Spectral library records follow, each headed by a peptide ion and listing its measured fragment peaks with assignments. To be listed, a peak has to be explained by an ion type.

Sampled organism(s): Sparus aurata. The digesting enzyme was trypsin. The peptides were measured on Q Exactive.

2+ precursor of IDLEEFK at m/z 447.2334
84.044 2 immonium E-H2O
84.081 5 immonium K-NH3
86.097 100 immonium L/I
102.055 2 immonium E
120.080 6 immonium F
129.102 7 y(1)-H2O
130.086 4 y(1)-NH3
147.112 6 y(1)
201.122 9 a(2)
215.138 2 int LE-CO
229.117 9 b(2)
243.132 2 int LE
259.091 2 int EE
276.169 1 y(2)-H2O
277.153 3 y(2)-NH3
294.179 11 y(2)
358.159 3 int DLE
372.174 2 int LEE
405.211 3 y(3)-H2O
423.221 3 y(3)
487.200 3 int DLEE
534.253 1 y(4)-H2O
552.261 3 y(4)
665.345 6 y(5)
780.372 9 y(6)
Match confidence: 0.99

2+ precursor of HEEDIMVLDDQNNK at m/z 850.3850
129.102 80 y(1)-H2O
130.086 16 y(1)-NH3
147.111 53 y(1)
239.112 45 a(2)
244.127 14 y(2)-NH3
249.097 25 b(2)-H2O
261.154 23 y(2)
267.107 100 b(2)
360.158 13 int DIM
375.196 26 y(3)
396.148 13 b(3)
459.224 15 int DIMV
486.228 18 y(4)-NH3
503.253 20 y(4)
511.174 59 b(4)
596.267 14 a(5)
618.280 39 y(5)
624.259 40 b(5)
733.308 33 y(6)
755.297 42 b(6)
846.392 36 y(7)
854.365 63 b(7)
945.458 41 y(8)
1076.495 39 y(9)
1189.578 24 y(10)
1433.637 28 y(12)
1434.650 34 y(12) isotope
Match confidence: 0.99